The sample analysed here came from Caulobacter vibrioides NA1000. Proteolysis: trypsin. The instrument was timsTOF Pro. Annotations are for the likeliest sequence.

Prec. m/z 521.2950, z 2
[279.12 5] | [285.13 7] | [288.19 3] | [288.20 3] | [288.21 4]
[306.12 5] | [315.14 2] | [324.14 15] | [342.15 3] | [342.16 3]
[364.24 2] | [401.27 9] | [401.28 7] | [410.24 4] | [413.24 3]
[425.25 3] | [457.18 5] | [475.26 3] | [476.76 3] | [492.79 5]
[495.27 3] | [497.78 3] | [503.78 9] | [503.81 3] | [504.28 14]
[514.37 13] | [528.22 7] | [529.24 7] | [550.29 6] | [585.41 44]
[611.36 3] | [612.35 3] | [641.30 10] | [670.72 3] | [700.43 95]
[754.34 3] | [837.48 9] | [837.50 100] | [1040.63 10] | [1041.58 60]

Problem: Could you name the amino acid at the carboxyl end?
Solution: R = arginine.

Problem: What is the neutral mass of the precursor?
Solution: 1040.575 Da = 2 × (m/z − 1.00728).

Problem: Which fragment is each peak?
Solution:
y3 401.28
y4 514.37
y5 585.41
y6 700.43
y7 837.50
y8²⁺ 492.79
b3 342.16
b4 457.18
b5 528.22
b6 641.30
y7-H2O²⁺ 410.24
b3-H2O 324.14
p 1041.58
internal-FH 285.13
internal-DALL 413.24

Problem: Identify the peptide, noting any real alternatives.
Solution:
* GFHDALLLR | secure, 99%

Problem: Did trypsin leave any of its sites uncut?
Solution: No.